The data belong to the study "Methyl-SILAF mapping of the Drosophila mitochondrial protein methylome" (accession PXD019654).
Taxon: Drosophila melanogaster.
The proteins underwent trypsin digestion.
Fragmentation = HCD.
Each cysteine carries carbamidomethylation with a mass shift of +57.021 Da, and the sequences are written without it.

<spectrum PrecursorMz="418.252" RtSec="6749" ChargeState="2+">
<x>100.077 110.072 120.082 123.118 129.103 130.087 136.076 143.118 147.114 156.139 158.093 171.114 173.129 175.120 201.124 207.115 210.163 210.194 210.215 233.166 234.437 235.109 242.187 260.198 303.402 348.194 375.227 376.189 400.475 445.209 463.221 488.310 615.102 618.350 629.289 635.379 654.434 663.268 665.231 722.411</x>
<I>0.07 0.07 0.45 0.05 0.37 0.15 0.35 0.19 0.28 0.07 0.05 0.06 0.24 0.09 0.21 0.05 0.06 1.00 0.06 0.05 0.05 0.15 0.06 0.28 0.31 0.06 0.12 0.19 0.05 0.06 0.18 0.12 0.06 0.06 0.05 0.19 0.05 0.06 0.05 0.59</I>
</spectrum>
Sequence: ISFLDIK
Posterior probability: 99%
Modifications: none
Chemical formula: C40H66N8O11
Bond coverage: 6 of 6
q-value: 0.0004
Protein's organism: Drosophila melanogaster
Measured neutral mass: 834.489 Da
Residues the ladder does not order: none
Interpreted peaks:
120.082	immonium F
129.103	y1-H2O
130.087	y1-NH3
147.114	y1
173.129	a2
201.124	b2
207.115	SF-CO internal
235.109	SF internal
242.187	y2-H2O
260.198	y2
348.194	b3
375.227	y3
376.189	FLD internal
463.221	SFLD internal
488.310	y4
618.350	y5-NH3
635.379	y5
722.411	y6